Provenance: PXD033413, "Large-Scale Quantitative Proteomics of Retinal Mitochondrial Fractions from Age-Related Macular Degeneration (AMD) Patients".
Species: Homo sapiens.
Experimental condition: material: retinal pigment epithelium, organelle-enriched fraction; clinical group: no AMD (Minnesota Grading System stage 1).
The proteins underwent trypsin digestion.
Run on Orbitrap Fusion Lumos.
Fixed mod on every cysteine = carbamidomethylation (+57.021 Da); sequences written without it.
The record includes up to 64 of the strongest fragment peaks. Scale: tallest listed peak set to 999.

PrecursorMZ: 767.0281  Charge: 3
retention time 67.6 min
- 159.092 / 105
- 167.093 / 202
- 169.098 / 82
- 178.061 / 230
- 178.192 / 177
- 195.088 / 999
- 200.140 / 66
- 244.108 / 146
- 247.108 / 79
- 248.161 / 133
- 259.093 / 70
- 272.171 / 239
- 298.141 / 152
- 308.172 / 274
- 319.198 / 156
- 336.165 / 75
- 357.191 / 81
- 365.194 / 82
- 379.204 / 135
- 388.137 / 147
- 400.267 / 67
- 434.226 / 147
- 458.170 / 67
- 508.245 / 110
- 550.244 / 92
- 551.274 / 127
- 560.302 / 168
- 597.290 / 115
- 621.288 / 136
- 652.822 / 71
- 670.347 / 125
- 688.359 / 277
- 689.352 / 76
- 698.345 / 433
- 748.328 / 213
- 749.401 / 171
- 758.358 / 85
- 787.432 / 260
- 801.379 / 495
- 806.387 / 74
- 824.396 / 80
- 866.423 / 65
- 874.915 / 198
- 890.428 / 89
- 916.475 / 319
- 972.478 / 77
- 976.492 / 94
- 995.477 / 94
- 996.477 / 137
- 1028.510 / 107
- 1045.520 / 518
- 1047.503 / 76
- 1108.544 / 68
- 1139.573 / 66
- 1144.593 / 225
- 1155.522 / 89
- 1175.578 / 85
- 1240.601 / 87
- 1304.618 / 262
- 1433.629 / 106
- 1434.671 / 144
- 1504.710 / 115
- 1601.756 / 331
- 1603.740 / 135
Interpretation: GHIGWFPAECVEEVQCKPR [near certain]
Modified residues: only the fixed ones; Elemental formula: C101H151N29O29S2; Monoisotopic mass: 2298.0674 Da; Mass error: -2.1 ppm; Explained intensity: 68%; Bond coverage: 16 of 18; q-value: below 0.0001; From protein: SH3 and multiple ankyrin repeat domains protein 2 (SHANK2, Q9UPX8); Residues: 570-588; Observed mass: 2298.062 Da
Labelled peaks: b2+ at 195.088; y8+ at 1045.520; y13++ at 801.379; b6+ at 698.345; y13+ at 1601.756; y7+ at 916.475; y5+ at 688.359; b3+ at 308.172; y10+ at 1304.618; y6+ at 787.432; y2+ at 272.171; y9+ at 1144.593; a2+ at 167.093; y14++ at 874.915; y4+ at 560.302; PAE internal at 298.141; GW internal at 244.108; y16++ at 996.477; b5+ at 551.274; a6+ at 670.347; y12+ at 1504.710; y11+ at 1433.629; imm. W at 159.092; b9+ at 995.477; b10+ at 1155.522; b4+ at 365.194; PA internal at 169.098; IGW internal at 357.191; y5-NH3++ at 336.165; b14++ at 806.387; y10++ at 652.822; EE internal at 259.093; PAEC internal at 458.170; y3+ at 400.267; b8+ at 866.423